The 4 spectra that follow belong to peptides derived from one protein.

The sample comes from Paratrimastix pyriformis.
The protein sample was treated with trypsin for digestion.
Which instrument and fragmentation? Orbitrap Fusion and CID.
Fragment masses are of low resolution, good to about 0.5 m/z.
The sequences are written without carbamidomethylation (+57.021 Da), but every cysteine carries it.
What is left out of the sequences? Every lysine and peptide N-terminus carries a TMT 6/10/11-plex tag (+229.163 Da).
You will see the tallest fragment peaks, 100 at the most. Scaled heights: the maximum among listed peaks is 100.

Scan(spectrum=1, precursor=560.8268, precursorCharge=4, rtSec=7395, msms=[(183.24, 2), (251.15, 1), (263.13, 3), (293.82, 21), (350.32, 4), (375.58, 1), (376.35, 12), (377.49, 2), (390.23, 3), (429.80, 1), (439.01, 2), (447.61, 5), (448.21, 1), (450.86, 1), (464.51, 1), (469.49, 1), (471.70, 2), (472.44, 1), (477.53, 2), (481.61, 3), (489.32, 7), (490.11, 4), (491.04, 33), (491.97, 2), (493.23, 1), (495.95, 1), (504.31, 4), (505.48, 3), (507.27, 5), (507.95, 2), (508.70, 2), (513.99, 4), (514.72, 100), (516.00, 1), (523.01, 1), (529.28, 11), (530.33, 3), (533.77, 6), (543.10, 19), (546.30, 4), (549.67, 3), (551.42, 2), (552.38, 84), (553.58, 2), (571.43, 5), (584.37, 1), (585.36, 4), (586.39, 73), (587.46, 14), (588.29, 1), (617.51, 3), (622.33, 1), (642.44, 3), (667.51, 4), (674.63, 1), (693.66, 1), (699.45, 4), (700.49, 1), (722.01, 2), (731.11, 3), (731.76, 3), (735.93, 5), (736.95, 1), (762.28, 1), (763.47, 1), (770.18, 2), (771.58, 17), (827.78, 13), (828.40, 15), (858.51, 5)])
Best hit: IADLHDIYYHALPIK (confident)
Labelled peaks:
293.82: y3++
350.32: y4++
376.35: y1
377.49: y1 isotope
390.23: b5++
489.32: y2
491.04: b10+++
504.31: b7++
514.72: b11+++
529.28: b3
530.33: b3 isotope
552.38: b12+++
586.39: y3
587.46: y3 isotope
617.51: y8++
642.44: b4
667.51: b9++
699.45: y4
700.49: y4 isotope
735.93: b10++
771.58: b11++
828.40: b12++

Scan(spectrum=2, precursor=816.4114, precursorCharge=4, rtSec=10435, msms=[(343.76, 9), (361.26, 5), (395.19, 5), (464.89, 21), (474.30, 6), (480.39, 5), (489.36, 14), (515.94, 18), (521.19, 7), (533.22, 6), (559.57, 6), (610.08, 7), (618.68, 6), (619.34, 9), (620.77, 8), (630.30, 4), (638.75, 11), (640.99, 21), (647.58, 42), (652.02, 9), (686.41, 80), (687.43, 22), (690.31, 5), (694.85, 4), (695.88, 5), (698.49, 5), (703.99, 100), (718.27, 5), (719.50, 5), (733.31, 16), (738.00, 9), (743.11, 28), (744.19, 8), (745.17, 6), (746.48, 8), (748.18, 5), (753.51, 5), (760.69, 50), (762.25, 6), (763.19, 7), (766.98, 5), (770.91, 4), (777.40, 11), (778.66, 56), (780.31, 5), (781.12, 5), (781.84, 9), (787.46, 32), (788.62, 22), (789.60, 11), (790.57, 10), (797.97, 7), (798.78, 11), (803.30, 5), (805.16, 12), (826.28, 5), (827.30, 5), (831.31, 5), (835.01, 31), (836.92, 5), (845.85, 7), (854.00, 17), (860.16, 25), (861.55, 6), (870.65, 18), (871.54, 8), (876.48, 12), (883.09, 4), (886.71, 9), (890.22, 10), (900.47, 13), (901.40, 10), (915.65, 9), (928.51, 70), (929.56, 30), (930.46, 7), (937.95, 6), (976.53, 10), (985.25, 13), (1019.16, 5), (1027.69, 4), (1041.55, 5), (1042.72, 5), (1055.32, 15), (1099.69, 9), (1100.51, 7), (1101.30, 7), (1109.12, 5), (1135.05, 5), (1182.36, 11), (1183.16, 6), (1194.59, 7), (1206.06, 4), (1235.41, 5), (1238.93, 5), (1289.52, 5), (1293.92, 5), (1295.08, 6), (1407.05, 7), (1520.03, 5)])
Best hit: TQGNFVTACYLALAQTCAYLTPDLWR (confident)
Labelled peaks:
343.76: y5++
361.26: y2
474.30: y3
489.36: b7++
630.30: b4
686.41: y5
687.43: y5 isotope
743.11: b11++
777.40: b5
778.66: b12++
787.46: y6
797.97: y13++
835.01: b13++
870.65: b14++
876.48: b6
890.22: y15++
900.47: y7
985.25: b16++
1182.36: b19++

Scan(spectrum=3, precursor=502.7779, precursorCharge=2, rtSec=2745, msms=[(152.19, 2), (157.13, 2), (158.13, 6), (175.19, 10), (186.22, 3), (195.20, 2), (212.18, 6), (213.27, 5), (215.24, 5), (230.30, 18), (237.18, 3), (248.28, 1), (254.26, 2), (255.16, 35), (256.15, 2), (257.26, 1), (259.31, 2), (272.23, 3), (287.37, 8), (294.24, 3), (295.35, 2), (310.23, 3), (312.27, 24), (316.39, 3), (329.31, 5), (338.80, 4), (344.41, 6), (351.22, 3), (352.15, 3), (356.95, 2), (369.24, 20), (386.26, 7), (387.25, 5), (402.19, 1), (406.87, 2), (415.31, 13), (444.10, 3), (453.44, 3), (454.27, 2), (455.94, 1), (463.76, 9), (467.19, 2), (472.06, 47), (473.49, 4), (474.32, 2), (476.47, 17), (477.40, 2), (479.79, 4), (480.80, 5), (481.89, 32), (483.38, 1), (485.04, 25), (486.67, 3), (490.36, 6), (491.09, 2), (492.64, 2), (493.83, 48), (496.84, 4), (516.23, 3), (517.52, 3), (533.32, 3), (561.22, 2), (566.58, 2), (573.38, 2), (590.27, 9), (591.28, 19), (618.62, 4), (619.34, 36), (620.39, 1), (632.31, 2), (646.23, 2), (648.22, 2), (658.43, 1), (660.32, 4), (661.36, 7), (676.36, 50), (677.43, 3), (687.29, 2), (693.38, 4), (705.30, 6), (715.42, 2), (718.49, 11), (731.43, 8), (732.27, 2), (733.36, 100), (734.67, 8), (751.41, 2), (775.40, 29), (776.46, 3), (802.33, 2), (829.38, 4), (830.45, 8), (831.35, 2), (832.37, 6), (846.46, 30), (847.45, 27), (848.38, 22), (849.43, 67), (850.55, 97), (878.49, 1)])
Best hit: GGAGFGGPR (confident)
Labelled peaks:
158.13: y1-NH3
175.19: y1
255.16: y2-NH3
272.23: y2
287.37: b1 or y6-NH3++
312.27: y3-NH3
329.31: y3
369.24: y4-NH3
386.26: y4
415.31: b3
493.83: prec-H2O++
516.23: y5-NH3
533.32: y5
590.27: y6
619.34: b5
620.39: b5 isotope
661.36: y7
676.36: b6
677.43: b6 isotope
715.42: b7-H2O
718.49: y8
733.36: b7
830.45: b8
831.35: b8 isotope

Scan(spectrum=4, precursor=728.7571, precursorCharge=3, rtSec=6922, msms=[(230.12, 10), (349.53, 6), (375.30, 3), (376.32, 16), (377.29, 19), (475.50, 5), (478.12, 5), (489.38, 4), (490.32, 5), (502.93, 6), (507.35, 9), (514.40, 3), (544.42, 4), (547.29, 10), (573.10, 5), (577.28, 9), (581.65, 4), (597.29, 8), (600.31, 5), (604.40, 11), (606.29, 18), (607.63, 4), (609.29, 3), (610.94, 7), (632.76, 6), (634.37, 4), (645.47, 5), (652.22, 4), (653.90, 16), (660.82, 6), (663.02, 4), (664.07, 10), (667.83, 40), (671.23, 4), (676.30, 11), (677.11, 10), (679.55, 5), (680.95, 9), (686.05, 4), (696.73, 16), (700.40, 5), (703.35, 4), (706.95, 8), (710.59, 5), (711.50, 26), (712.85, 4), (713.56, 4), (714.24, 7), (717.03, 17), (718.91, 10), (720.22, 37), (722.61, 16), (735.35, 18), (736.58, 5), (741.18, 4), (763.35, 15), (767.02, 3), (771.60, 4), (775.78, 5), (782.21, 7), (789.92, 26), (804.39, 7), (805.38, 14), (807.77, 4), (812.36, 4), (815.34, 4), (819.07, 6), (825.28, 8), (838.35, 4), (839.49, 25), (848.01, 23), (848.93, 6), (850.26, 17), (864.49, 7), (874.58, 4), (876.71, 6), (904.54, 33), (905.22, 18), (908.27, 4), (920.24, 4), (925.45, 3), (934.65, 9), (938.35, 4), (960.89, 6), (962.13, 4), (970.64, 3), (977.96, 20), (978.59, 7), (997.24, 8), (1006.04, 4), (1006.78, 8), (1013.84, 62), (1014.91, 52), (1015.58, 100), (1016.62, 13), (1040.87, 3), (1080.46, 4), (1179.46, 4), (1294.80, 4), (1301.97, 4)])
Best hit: FLSGETLKDEVMK (confident)
Labelled peaks:
376.32: y1
377.29: b1
507.35: y2
577.28: b3
604.40: y6++
606.29: y3
634.37: b4
660.82: y7++
667.83: b8++
711.50: y8++
735.35: y4
763.35: b5
789.92: b10++
804.39: y10++
848.01: y11++
850.26: y5
864.49: b6
904.54: y12++
905.22: b12++

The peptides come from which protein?
Small ribosomal subunit protein uS5 (PAPYR_3438, A0ABQ9YN29).

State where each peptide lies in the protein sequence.
GGAGFGGPR (12-20), IADLHDIYYHALPIK (65-79), FLSGETLKDEVMK (87-99), TQGNFVTACYLALAQTCAYLTPDLWR (223-248).

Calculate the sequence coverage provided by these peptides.
Of the 270 residues in the protein, the peptides cover 63, or 23%.